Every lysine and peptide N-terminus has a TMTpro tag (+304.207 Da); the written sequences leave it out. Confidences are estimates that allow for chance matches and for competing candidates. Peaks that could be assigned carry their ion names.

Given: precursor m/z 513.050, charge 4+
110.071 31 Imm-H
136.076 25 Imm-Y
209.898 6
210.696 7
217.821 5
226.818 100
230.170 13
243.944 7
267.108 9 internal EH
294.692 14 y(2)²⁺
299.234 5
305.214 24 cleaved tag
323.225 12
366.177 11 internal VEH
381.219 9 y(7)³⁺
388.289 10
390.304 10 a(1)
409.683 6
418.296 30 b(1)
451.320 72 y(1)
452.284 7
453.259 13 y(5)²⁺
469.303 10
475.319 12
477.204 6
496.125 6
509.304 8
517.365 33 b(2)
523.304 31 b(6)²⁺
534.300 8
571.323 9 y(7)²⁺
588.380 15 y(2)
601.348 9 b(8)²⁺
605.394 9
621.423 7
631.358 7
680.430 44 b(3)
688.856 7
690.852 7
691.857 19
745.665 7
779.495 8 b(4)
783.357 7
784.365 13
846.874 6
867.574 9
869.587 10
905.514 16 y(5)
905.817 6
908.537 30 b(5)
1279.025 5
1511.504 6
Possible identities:
1. IVYVEHVGPYHK [0.99]
PTMs: only the fixed ones
Elemental formula: C85[13C]14H151N19[15N]4O23
Matched intensity: 56%
Bonds covered: 10 of 11
Protein: AraC effector-binding domain-containing protein (Bd2765, Q6MJL0)
Protein positions: 41-52
Measured neutral mass: 2048.171 Da
Residues the ladder does not order: P9-Y10

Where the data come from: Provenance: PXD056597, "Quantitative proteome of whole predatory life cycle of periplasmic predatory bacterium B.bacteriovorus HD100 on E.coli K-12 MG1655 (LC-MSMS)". The origin of the sample is Bdellovibrio bacteriovorus HD100. Conditions of this sample: strain: HD100 and K-12 MG1655; material: cell pellet; genotype: wild type; medium: Ca/HEPES buffer. Digestion protease: trypsin. Spectra were acquired on Orbitrap Fusion Lumos.